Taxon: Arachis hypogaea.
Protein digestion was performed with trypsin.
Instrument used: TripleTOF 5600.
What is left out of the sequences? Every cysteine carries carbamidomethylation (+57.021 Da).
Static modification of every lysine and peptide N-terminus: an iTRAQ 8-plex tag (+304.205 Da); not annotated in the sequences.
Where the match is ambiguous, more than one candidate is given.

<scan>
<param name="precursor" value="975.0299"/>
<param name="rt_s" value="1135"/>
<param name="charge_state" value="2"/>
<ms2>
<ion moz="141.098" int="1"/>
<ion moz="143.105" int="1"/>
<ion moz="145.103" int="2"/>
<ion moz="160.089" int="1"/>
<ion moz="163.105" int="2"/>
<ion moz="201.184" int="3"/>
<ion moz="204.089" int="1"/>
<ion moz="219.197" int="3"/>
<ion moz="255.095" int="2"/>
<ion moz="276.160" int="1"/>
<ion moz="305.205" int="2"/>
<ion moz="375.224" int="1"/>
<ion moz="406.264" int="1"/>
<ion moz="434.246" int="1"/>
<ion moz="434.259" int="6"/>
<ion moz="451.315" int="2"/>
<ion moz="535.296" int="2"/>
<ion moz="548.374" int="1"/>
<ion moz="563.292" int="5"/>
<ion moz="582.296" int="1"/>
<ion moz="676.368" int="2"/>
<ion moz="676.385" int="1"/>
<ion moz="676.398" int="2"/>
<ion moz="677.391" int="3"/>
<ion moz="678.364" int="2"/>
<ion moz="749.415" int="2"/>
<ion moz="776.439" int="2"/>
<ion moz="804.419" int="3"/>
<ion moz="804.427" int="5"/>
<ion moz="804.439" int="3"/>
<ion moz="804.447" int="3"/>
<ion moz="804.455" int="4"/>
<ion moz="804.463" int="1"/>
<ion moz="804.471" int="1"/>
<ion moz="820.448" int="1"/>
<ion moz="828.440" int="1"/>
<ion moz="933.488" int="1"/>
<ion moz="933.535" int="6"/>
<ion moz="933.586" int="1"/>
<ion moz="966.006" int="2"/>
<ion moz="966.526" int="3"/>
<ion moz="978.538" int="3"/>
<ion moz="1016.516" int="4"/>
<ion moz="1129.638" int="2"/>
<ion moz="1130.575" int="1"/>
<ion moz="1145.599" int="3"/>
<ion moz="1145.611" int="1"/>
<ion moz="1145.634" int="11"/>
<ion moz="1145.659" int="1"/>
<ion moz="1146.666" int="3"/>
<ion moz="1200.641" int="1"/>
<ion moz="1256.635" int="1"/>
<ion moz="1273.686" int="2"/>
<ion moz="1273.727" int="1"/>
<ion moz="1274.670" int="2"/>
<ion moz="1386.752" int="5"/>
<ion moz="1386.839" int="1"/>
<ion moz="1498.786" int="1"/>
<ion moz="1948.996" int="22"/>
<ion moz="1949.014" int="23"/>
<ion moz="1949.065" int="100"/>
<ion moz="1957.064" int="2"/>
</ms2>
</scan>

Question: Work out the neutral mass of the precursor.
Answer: The expression (m/z − 1.00728) × 2 evaluates to 1948.045 Da.

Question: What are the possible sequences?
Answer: EELQPDLAATTTVTR
Confidence: very high

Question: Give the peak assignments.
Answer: y(7) = 749.415; y(8) +A = 820.448; y(9) +L = 933.535; y(11) +PD = 1145.611; y(12) +Q = 1273.686; y(13) +L = 1386.752; b(1) +E = 434.259; b(2) +E = 563.292; b(3) +L = 676.385; b(4) +Q = 804.439; b(6) +PD = 1016.516; b(8) +LA = 1200.641; y(12)-NH3 = 1256.635; y(14)-NH3 = 1498.786; a(1) = 406.264; a(2) = 535.296; a(4) = 776.439; precursor-H2O++ = 966.006; precursor-NH3++ = 966.526

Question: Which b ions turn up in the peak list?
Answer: b1, b2, b3, b4, b6 and b8.

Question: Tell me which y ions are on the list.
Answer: y7, y8, y9, y11, y12 and y13.

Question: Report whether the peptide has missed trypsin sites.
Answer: No missed sites.

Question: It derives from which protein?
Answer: M-phase phosphoprotein (Ahy_B08g094209, A0A444Y876), residues 29 to 43; it is shared, with other genes numbering 1.